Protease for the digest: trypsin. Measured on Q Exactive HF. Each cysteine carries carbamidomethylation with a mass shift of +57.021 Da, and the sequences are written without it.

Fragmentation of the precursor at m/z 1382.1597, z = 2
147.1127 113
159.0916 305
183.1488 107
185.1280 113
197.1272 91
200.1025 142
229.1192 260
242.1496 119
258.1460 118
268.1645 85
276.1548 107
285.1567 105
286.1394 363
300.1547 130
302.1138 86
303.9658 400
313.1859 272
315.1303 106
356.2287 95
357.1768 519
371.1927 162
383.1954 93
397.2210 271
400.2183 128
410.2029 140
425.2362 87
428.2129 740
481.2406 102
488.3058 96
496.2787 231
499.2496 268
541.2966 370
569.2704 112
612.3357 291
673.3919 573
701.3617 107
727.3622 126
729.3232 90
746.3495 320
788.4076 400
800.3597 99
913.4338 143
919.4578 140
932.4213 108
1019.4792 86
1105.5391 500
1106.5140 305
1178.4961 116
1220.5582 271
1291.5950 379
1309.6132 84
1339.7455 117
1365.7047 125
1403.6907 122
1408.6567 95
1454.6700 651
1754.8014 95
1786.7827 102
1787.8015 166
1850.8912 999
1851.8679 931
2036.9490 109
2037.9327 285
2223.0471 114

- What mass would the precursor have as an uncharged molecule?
  From (m/z − 1.00728) × 2 we get 2762.305 Da.

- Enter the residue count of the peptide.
  24 amino acid residues.

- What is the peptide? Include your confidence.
  DLGAALADWPLWYADWMDGQLVEK, 99%

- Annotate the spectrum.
  147.1127: y1
159.0916: imm. W
185.1280: AL internal
200.1025: GAA internal
229.1192: b2
242.1496: QL internal
258.1460: a3
276.1548: y2
286.1394: b3
300.1547: LAD internal
302.1138: DW internal
313.1859: LGAA internal
357.1768: b4
371.1927: ALAD internal
397.2210: WPL internal
400.2183: a5
410.2029: b5-H2O
428.2129: b5
488.3058: y4
541.2966: b6
612.3357: b7
673.3919: y6
727.3622: b8
746.3495: PLWYAD internal
788.4076: y7
913.4338: b9
919.4578: y8
1105.5391: y9
1220.5582: y10
1291.5950: y11
1454.6700: y12
1850.8912: y15
2036.9490: y16
2223.0471: y18

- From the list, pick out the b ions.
  b2, b3, b4, b5, b6, b7, b8 and b9.

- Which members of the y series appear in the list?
  y1, y2, y4, y6, y7, y8, y9, y10, y11, y12, y15, y16 and y18.

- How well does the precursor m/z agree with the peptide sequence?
  Error -0.1 ppm vs. calculated m/z 1382.1598.

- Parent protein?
  Multiple inositol polyphosphate phosphatase 1 (MINPP1, Q9UNW1), residues 126 to 149.